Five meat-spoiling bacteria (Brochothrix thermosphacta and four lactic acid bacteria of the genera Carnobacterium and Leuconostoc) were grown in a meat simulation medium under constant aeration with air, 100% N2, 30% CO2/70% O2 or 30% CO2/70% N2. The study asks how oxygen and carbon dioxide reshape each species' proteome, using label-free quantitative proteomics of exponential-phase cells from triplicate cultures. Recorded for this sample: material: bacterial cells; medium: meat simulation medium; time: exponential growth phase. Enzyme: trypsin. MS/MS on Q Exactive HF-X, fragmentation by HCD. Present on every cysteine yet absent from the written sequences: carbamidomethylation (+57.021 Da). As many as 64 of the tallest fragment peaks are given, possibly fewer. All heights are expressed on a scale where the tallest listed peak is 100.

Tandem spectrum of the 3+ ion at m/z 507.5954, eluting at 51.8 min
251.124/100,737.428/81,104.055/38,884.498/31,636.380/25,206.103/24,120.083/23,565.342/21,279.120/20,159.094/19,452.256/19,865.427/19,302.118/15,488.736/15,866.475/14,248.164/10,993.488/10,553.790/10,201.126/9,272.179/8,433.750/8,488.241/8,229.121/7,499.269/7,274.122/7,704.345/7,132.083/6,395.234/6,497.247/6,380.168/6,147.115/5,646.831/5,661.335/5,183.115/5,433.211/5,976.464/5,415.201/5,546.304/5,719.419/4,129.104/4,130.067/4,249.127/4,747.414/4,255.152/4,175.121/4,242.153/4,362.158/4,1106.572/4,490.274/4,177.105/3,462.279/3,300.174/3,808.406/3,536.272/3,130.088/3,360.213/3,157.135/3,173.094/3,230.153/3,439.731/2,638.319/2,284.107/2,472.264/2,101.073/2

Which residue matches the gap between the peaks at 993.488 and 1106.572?
Gap: 113.084 | Match: leucine or isoleucine (L/I) | Residue mass: 113.084

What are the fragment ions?
  101.07 Q immonium
  120.08 F immonium
  159.09 W immonium
  175.12 y1
  201.13 a2
  229.12 b2
  415.20 b3
  488.24 y8-H2O²⁺
  488.74 y8-NH3²⁺
  497.25 y8²⁺
  546.30 y4
  553.79 y9²⁺
  638.32 y10-NH3²⁺
  646.83 y10²⁺
  661.34 y5
  704.35 y11²⁺
  808.41 y6
  865.43 y7
  976.46 y8-NH3
  993.49 y8
  1106.57 y9

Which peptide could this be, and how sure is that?
IDWLQGFDENKR (0.99)
Likely co-fragmented peptide: MFTALGFTK (2+, m/z 508.28): y1 147.12, y2 248.16, b2 279.12, b3 380.17, y3 395.23, y4 452.26, y5 565.34, y6 636.38, y7 737.43, y8 884.50